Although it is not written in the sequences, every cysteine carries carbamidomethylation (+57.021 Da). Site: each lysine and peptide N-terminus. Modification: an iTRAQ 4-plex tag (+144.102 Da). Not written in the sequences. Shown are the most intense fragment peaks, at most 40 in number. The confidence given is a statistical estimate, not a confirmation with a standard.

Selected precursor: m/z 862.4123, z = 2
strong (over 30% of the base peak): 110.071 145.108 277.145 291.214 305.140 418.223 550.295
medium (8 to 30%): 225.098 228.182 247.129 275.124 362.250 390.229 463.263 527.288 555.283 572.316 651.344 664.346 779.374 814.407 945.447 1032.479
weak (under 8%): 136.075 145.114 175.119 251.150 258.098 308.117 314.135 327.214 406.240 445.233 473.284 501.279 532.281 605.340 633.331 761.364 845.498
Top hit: CLHHSMYTSGDK
Posterior probability: 99%
Competing matches: none
Chemical formula: C67[13C]6H114N20[15N]2O22S2 | Calculated mass: 1722.8061 Da | Error: +2.3 ppm | Share of listed intensity explained: 84% | Backbone bonds with an ion: 11 of 11 | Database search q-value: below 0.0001 | Precursor neutral mass: 1722.810 Da
Marked peaks:
m/z 291.214: y1
m/z 305.140: b1
m/z 110.071: immonium H
m/z 418.223: b2
m/z 277.145: a1
m/z 550.295: y4
m/z 145.108: whole tag
m/z 527.288: a3
m/z 555.283: b3
m/z 651.344: y5
m/z 225.098: int HS
m/z 463.263: y3
m/z 1032.479: y8
m/z 275.124: int HH
m/z 814.407: y6
m/z 390.229: a2
m/z 779.374: b5
m/z 247.129: int HH-CO
m/z 945.447: y7
m/z 406.240: y2
m/z 136.075: immonium Y
m/z 251.150: int LH
m/z 633.331: y5-H2O
m/z 761.364: b5-H2O
m/z 532.281: y4-H2O

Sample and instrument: The sample comes from Mus musculus. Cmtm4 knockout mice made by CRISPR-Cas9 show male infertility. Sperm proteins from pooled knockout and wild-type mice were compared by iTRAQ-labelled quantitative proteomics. Recorded for this sample: material: sperm; itraq mix: Cmtm4 knockout and wild type. Protease: trypsin. Acquired on Q Exactive.